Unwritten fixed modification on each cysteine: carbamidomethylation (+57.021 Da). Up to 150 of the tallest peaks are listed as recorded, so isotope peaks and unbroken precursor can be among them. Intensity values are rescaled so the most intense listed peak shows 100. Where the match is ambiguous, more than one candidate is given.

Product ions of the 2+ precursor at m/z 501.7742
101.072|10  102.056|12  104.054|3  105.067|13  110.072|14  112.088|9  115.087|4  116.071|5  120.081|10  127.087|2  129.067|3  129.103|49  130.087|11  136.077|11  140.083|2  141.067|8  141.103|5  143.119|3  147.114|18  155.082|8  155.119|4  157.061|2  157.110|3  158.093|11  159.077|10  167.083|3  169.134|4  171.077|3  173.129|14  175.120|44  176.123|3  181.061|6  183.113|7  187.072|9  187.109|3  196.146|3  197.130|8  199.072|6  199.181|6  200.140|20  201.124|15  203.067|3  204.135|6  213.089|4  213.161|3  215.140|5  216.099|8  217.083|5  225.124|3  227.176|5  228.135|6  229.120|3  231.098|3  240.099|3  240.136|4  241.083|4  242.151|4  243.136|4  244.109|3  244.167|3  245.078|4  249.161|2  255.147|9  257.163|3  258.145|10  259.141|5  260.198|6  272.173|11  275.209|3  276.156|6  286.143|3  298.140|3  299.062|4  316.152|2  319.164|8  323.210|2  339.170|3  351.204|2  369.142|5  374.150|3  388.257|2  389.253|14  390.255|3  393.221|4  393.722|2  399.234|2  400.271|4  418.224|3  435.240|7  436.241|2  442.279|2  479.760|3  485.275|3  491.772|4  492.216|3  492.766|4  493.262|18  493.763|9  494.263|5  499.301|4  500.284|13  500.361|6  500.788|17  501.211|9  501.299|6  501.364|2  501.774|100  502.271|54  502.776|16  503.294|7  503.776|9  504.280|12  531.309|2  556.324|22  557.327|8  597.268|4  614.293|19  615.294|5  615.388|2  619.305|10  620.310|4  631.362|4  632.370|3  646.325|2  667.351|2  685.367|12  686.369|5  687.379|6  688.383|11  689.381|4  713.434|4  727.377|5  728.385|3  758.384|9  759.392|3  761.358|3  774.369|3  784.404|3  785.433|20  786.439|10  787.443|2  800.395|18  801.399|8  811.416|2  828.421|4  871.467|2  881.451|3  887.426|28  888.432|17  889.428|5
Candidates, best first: {"NIRDDLTR": "almost certain, 99%"}
Modifications: none; Calculated monoisotopic mass: 1001.5254 Da; Error: +8.4 ppm; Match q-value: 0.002; Taxon: Candida albicans
Matched peaks: 501.77 [precursor++] | 502.27 [precursor++ 13C] | 175.12 [y1] | 200.14 [a2] | 614.29 [b5] | 493.26 [precursor-NH3++] | 502.78 [precursor++ 13C2] | 389.25 [y3] | 504.28 [y4] | 158.09 [y1-NH3] | 619.31 [y5] | 493.76 [precursor-NH3++ 13C] | 112.09 [immonium R-NH3] | 758.38 [y6-NH3] | 228.14 [b2] | 615.29 [b5 13C] | 494.26 [precursor-NH3++ 13C2] | 259.14 [y2-NH3] | 727.38 [b6] | 828.42 [b7] | 492.77 [precursor-H2O++] | 620.31 [y5 13C] | 597.27 [b5-NH3] | 728.39 [b6 13C] | 157.11 [y1-H2O] | 176.12 [y1 13C] | 390.26 [y3 13C] | 759.39 [y6-NH3 13C] | 871.47 [y7-NH3]

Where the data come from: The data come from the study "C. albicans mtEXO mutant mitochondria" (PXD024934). Organism(s): Candida albicans. Recorded for this sample: material: isolated mitochondria; extract: FASP trypsin digest. Digest: trypsin. The fragmentation method was HCD, and the measurements were made on LTQ Orbitrap Elite.